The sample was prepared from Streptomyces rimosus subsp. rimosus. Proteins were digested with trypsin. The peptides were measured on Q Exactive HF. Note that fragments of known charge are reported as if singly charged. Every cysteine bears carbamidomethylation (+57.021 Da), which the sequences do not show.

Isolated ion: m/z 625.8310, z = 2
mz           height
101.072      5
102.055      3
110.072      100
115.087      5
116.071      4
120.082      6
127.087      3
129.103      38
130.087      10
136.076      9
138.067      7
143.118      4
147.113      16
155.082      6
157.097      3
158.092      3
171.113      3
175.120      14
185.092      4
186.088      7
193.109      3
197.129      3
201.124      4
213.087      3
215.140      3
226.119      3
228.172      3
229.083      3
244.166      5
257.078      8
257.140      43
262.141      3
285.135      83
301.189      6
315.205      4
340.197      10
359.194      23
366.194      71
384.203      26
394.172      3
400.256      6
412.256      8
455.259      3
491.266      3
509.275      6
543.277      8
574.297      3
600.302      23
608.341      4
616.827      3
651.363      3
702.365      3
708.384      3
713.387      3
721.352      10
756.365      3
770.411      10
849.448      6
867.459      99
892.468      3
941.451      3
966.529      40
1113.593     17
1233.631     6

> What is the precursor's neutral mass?
A neutral mass of 1249.647 Da follows from (m/z − 1.00728) × 2.

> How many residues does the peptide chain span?
12 residues in total.

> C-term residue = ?
The residue is lysine (K).

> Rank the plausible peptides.
HFVPGIGPSPDK 0.99

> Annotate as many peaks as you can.
110.072 is immonium H, 867.459 is y9, 285.135 is b2, 366.194 is b3-H2O, 257.140 is a2, 966.529 is y10, 129.103 is y1-H2O, 384.203 is b3, 600.302 is y6, 359.194 is y3, 1113.593 is y11, 147.113 is y1, 130.087 is y1-NH3, 770.411 is y8, 543.277 is y5, 849.448 is y9-H2O, 120.082 is immonium F, 509.275 is internal PGIGPS, 155.082 is internal PG, 143.118 is internal GI-CO, 185.092 is internal PS, 708.384 is b7, 197.129 is internal VP, 616.827 is prec-H2O^2, 127.087 is internal PG-CO, 157.097 is internal PS-CO, 213.087 is internal PD, 713.387 is y7, 171.113 is internal GI, 892.468 is b9, 651.363 is b6, 262.141 is y2

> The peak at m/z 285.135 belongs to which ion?
The peak at m/z 285.135 belongs to b2, i.e. the first 2 residues (HF), charge 1+.

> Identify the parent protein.
Catalase (bca2, A0ABY3YYN6), residues 327 to 338.